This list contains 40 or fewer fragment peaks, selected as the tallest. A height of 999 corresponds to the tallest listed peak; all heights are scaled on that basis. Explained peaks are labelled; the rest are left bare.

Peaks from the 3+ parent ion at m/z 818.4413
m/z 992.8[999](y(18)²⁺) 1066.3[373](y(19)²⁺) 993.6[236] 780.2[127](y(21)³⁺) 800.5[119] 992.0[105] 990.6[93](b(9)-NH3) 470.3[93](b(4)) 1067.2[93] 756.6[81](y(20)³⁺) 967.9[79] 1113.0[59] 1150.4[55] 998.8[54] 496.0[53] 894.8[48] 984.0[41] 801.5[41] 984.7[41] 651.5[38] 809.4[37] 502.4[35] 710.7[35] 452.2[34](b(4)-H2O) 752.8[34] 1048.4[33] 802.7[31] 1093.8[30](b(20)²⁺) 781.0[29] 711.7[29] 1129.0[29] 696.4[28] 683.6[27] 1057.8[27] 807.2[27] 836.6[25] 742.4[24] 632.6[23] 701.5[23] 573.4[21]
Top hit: DAK[+8.0142]FPVVQNVNAQGETDK[+8.0142]EVIK[+8.0142] (confidence 0.90)
Bond coverage: 5 of 21
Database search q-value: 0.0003

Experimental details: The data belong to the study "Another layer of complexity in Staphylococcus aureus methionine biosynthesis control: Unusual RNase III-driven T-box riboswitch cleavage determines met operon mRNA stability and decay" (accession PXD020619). Taxon: Staphylococcus aureus subsp. aureus str. Newman. Conditions of this sample: strain: Newman; material: cells; medium: chemically defined medium without methionine; treatment: methionine addition after methionine deprivation; dose: 10 mM methionine. Cleavage enzyme: trypsin. MS2 resolution: low (0.5 m/z tolerance).